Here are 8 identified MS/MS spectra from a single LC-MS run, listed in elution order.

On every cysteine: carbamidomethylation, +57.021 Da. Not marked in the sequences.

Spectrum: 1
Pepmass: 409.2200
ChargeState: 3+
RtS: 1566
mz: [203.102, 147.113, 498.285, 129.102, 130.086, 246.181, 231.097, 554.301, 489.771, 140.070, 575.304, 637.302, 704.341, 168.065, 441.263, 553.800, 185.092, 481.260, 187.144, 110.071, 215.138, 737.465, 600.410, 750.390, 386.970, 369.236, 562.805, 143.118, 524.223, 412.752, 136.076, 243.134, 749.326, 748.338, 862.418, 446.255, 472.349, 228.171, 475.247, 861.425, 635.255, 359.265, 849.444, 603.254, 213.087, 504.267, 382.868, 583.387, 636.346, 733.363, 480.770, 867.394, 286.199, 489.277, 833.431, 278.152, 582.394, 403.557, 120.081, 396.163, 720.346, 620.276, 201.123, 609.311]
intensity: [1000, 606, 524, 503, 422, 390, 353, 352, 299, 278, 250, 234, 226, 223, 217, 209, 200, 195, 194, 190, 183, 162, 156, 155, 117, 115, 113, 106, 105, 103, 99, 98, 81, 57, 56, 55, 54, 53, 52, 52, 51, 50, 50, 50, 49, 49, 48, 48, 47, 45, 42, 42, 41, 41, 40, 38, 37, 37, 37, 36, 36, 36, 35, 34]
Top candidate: TENGSHQLIVK
P(correct): 90%
Formula: C52H88N16O18 | Calculated monoisotopic mass: 1224.6463 Da | Explained intensity: 58% | Bonds covered: 10 of 10 | Protein match: Rho guanine nucleotide exchange factor 6 (ARHGEF6, Q15052) | Residues the ladder does not order: none
Peak labels:
203.10  a2
147.11  y1
498.29  y9^2
129.10  y1-H2O
130.09  y1-NH3
246.18  y2
231.10  b2
489.77  y9-NH3^2
441.26  y8^2
553.80  y10-H2O^2
110.07  Imm-H
737.47  y6
600.41  y5
369.24  y6^2
562.81  y10^2
412.75  y7^2
472.35  y4
228.17  y2-H2O
359.27  y3
213.09  b2-H2O
867.39  b8
489.28  y9-H2O^2
396.16  NGSH internal

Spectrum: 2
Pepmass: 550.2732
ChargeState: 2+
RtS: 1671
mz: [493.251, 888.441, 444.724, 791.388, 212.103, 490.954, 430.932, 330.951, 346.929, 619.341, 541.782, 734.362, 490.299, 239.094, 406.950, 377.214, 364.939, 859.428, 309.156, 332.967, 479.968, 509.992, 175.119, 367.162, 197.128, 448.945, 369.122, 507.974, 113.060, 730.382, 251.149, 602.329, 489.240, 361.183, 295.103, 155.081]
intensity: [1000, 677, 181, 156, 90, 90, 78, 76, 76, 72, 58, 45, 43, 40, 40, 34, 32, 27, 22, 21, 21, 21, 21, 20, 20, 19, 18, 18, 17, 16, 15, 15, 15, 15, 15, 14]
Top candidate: GGPPGDELTTR
P(correct): 99%
Formula: C45H74N14O18 | Calculated monoisotopic mass: 1098.5306 Da | Explained intensity: 76% | Bonds covered: 8 of 10 | Protein match: ARF GTPase-activating protein GIT1 (GIT1, Q9Y2X7) | Residues the ladder does not order: none
Peak labels:
493.25  y9^2
888.44  y8
444.72  y8^2
791.39  y7
212.10  b3
619.34  y5
734.36  y6
490.30  y4
377.21  y3
309.16  b4
175.12  y1
367.16  PPGD internal
155.08  GP internal

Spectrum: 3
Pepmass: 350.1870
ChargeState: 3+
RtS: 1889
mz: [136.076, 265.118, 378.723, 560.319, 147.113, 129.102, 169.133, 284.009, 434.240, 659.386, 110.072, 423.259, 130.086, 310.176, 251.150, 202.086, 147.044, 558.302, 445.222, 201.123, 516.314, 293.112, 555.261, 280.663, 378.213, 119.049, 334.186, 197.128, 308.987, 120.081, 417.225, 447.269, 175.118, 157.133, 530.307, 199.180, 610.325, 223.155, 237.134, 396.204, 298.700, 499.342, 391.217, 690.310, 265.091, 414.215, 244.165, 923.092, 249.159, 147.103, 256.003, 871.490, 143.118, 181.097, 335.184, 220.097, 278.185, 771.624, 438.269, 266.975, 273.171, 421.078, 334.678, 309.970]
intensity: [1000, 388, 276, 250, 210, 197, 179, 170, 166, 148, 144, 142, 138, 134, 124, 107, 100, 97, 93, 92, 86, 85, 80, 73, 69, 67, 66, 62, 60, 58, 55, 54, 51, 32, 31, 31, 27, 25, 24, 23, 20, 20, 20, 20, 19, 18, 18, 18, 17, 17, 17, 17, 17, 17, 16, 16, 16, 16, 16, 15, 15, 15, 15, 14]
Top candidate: YEPVHLYK
P(correct): 99%
Formula: C51H73N11O13 | Calculated monoisotopic mass: 1047.5389 Da | Explained intensity: 69% | Bonds covered: 6 of 7 | Protein match: 5'-nucleotidase domain-containing protein 3 (NT5DC3, Q86UY8) | Residues the ladder does not order: Y1-E2
Peak labels:
136.08  Imm-Y
265.12  a2
378.72  y6^2
560.32  y4
147.11  y1
129.10  y1-H2O
169.13  PV-CO internal
434.24  y7-H2O^2
659.39  y5
110.07  Imm-H
423.26  y3
130.09  y1-NH3
310.18  y2
251.15  HL internal
293.11  b2
280.66  y4^2
334.19  PVH internal
197.13  PV internal
447.27  PVHL internal
223.16  HL-CO internal
237.13  VH internal
414.22  HLY internal

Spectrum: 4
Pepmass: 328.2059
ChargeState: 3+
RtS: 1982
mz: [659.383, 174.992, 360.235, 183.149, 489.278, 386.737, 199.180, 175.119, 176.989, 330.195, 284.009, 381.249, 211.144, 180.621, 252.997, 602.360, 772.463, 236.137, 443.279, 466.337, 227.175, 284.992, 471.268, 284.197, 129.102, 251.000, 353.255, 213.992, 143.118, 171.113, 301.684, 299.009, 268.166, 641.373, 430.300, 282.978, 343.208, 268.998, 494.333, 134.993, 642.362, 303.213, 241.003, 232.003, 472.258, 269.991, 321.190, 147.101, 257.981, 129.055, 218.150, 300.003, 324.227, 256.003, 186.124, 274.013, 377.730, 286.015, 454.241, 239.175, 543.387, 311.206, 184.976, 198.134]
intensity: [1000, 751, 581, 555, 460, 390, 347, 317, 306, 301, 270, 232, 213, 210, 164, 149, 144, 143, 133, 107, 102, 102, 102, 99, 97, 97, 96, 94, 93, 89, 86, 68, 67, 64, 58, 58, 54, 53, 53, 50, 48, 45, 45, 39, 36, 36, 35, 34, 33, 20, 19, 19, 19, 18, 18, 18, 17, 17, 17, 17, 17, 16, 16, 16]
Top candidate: PLLGLEGKR
P(correct): 99%
Formula: C44H79N13O12 | Calculated monoisotopic mass: 981.5971 Da | Explained intensity: 70% | Bonds covered: 8 of 8 | Protein match: ARF GTPase-activating protein GIT1 (GIT1, Q9Y2X7) | Residues the ladder does not order: none
Peak labels:
659.38  y6
360.24  y3
183.15  a2
489.28  y4
386.74  y7^2
199.18  LL-CO internal
175.12  y1
330.20  y6^2
381.25  b4
211.14  b2
180.62  y3^2
602.36  y5
772.46  y7
236.14  y4-H2O^2
443.28  y8^2
466.34  a5
227.18  LL internal
471.27  y4-H2O
284.20  LLG internal
353.26  a4
143.12  LG-CO internal
171.11  LG internal
301.68  y5^2
641.37  y6-H2O
343.21  y3-NH3
494.33  b5
642.36  y6-NH3
303.21  y2
321.19  y6-H2O^2
324.23  b3
186.12  GK internal
377.73  y7-H2O^2

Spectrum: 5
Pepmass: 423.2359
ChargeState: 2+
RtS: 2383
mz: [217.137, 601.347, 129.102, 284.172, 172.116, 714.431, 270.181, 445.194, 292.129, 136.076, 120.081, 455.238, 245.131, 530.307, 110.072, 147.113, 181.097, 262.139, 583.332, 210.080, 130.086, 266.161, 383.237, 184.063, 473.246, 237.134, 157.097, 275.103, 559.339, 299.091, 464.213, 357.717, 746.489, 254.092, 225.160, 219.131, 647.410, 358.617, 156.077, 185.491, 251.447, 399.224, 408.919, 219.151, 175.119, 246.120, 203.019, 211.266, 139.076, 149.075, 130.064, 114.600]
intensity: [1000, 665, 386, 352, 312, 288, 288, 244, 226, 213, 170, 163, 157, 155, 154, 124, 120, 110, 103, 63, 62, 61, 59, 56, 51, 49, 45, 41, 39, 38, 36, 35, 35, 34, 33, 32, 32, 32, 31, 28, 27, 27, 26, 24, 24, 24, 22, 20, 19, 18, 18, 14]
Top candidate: MLAFVHK
P(correct): 90%
Formula: C40H64N10O8S | Calculated monoisotopic mass: 844.4629 Da | Explained intensity: 61% | Bonds covered: 6 of 6 | Protein match: ARF GTPase-activating protein GIT1 (GIT1, Q9Y2X7) | Residues the ladder does not order: none
Peak labels:
217.14  a2
601.35  y5
129.10  y1-H2O
284.17  y2
714.43  y6
120.08  Imm-F
455.24  AFVH internal
245.13  b2
530.31  y4
110.07  Imm-H
147.11  y1
130.09  y1-NH3
266.16  y2-H2O
383.24  y3
237.13  VH internal
357.72  y6^2

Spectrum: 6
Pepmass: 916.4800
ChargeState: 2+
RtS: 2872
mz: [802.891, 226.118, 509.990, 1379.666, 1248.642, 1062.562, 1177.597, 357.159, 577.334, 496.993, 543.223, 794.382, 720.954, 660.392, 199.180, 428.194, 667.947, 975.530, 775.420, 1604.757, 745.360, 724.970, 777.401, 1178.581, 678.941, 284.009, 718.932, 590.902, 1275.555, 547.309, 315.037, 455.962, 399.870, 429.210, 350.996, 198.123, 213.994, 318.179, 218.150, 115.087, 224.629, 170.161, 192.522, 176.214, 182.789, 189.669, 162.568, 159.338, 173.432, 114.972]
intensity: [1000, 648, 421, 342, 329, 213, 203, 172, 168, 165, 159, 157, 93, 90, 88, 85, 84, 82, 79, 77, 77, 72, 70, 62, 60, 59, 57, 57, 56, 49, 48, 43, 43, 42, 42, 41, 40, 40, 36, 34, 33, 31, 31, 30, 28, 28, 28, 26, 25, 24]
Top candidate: IIPQMADSSLDLSELAK isolated at M+1
P(correct): 90%
Formula: C79H135N19O28S | Calculated monoisotopic mass: 1829.9445 Da | Explained intensity: 66% | Bonds covered: 10 of 16 | Protein match: ARF GTPase-activating protein GIT2 (GIT2, Q14161) | Residues the ladder does not order: P3-Q4, S9-L10, S13-L15, A16-K17
Peak labels:
802.89  y15^2
226.12  PQ internal
1379.67  y13
1248.64  y12
1062.56  y10
1177.60  y11
357.16  PQM internal
543.22  PQMAD internal
794.38  y15-NH3^2
660.39  y6
199.18  a2
428.19  PQMA internal
975.53  y9
775.42  y7
1604.76  y15
745.36  y14-H2O^2
547.31  y5
198.12  PQ-CO internal
218.15  y2

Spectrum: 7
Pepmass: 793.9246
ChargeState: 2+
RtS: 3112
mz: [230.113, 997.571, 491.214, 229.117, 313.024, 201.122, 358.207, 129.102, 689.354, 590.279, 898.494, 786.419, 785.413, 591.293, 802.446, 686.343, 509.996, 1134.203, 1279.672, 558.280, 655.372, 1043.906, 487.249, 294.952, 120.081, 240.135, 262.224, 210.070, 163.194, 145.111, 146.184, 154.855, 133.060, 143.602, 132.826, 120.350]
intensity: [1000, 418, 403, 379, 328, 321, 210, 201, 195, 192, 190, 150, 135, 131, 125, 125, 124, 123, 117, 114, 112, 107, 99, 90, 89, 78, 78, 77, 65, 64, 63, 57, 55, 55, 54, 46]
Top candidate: DLFDVVIVQAEKPN
P(correct): 99%
Formula: C72H115N17O23 | Calculated monoisotopic mass: 1585.8352 Da | Explained intensity: 66% | Bonds covered: 11 of 13 | Protein match: 5'-nucleotidase domain-containing protein 3 (NT5DC3, Q86UY8) | Residues the ladder does not order: D1-L2, F3-D4
Peak labels:
230.11  y2
997.57  y9
491.21  b4
229.12  b2
201.12  a2
358.21  y3
689.35  b6
590.28  b5
898.49  y8
785.41  y7
802.45  b7
686.34  y6
558.28  y5
487.25  y4
120.08  Imm-F
133.06  y1

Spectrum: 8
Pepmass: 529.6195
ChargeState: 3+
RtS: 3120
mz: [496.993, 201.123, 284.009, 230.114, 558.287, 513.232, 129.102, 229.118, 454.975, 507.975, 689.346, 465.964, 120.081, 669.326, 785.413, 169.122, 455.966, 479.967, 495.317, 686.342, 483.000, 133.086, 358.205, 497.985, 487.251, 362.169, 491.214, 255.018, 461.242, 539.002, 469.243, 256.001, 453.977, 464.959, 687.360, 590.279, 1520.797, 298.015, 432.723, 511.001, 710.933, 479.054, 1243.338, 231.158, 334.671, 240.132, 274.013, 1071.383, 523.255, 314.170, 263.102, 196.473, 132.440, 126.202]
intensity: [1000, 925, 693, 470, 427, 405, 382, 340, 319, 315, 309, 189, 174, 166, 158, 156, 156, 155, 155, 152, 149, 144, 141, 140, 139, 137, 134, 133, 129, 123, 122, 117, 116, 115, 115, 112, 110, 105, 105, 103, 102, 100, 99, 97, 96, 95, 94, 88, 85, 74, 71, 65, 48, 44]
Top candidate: DLFDVVIVQAEKPN
P(correct): 99%
Formula: C72H115N17O23 | Calculated monoisotopic mass: 1585.8352 Da | Explained intensity: 38% | Bonds covered: 10 of 13 | Protein match: 5'-nucleotidase domain-containing protein 3 (NT5DC3, Q86UY8) | Residues the ladder does not order: D1-L2, F3-D4, P13-N14
Peak labels:
201.12  a2
230.11  y2
558.29  y5
229.12  b2
689.35  b6
120.08  Imm-F
669.33  y6-NH3
785.41  y7
686.34  y6
358.21  y3
487.25  y4
362.17  FDV internal
491.21  b4
469.24  y4-H2O
590.28  b5
334.67  y6-H2O^2
314.17  DVV internal

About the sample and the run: The sample was obtained from Homo sapiens. Fragmentation used: HCD.